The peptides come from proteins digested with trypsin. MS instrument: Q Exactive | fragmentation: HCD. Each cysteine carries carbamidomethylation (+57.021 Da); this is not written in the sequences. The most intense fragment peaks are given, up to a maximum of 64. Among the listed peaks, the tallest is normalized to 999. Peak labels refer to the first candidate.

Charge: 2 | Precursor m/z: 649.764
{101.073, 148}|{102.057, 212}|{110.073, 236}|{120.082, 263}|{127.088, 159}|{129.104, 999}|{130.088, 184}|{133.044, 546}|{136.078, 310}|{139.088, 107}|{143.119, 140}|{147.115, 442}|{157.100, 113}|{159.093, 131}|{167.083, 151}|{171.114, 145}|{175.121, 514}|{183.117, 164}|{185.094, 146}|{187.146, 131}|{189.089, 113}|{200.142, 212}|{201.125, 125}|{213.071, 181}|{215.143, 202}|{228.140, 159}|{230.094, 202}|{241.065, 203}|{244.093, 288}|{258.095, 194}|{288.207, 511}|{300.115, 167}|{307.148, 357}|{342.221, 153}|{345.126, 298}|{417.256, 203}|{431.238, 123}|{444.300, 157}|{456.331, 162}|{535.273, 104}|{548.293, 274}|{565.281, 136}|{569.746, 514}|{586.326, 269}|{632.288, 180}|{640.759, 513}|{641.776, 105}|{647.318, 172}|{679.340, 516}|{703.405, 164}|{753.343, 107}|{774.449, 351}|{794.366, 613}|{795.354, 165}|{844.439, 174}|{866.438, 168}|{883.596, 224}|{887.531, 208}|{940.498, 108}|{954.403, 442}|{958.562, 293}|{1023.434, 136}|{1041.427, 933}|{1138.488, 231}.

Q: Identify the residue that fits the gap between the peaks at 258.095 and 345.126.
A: The peaks are 87.031 apart, matching serine (S) with residue mass 87.032.

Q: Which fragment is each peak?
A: 1041.427 -> y8; 794.366 -> y6; 133.044 -> a1; 679.340 -> y5; 175.121 -> y1; 569.746 -> y9++; 640.759 -> precursor-H2O++; 288.207 -> y2; 954.403 -> y7; 345.126 -> b3; 548.293 -> y4; 1138.488 -> y9; 102.057 -> E immonium; 417.256 -> y3; 258.095 -> b2

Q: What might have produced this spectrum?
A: CPSCDMMELR (99%)

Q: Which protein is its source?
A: Cell division cycle and apoptosis regulator protein 1 (CCAR1, Q8IX12), residues 373 to 382.

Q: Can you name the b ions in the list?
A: b2 and b3.